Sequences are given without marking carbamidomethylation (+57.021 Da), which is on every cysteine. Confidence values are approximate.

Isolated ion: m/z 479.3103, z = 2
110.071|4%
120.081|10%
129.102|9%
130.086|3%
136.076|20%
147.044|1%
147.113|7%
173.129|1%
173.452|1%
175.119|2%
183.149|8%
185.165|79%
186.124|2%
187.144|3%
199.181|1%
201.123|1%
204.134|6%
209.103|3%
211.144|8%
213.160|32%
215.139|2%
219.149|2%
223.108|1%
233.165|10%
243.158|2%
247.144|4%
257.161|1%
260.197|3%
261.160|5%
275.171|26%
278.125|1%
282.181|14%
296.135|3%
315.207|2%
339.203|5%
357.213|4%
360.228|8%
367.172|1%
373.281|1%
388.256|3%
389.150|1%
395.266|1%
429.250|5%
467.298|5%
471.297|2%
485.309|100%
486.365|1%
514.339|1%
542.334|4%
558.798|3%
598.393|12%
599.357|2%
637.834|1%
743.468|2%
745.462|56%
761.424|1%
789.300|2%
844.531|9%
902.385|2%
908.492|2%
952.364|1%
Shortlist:
1. IVFIPIAGK (99%)
Mods: none; Molecular formula: C48H80N10O10; Theoretical neutral mass: 956.6059 Da; Error: +0.2 ppm; Explained intensity: 82%; Bonds covered: 8 of 8; Protein: Dynamin-like domain-containing protein (SMUL_0553, A0AA86DXA7); Protein positions: 435-443
What each peak is:
ion	m/z
imm. F	120.081
y1-H2O	129.102
y1-NH3	130.086
y1	147.113
internal IP-CO	183.149
a2	185.165
y2-H2O	186.124
y2	204.134
internal IP	211.144
b2	213.160
internal VF-CO	219.149
internal FI-CO	233.165
y5²⁺	243.158
internal VF	247.144
y3-H2O	257.161
internal FI	261.160
y3	275.171
internal PIA	282.181
internal PIAG	339.203
b3	360.228
y4	388.256
internal IPIA	395.266
internal FIPI	471.297
y5	485.309
y6	598.393
y7	745.462
y8	844.531
Probable second peptide in the scan: YSAHAFCDLLLK, 3+, precursor 479.91. Ions: y2 260.197, y3 373.281, y4 486.365, y6 761.424, y7 908.492, b8 952.364

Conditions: The study covers Sulfurospirillum multivorans and Sulfurospirillum cavolei NBRC 109482. The sample: material: cells; extract: crude extract, short SDS gel cleanup. For digestion, trypsin was used. Instrument = Orbitrap Fusion; fragmentation = HCD.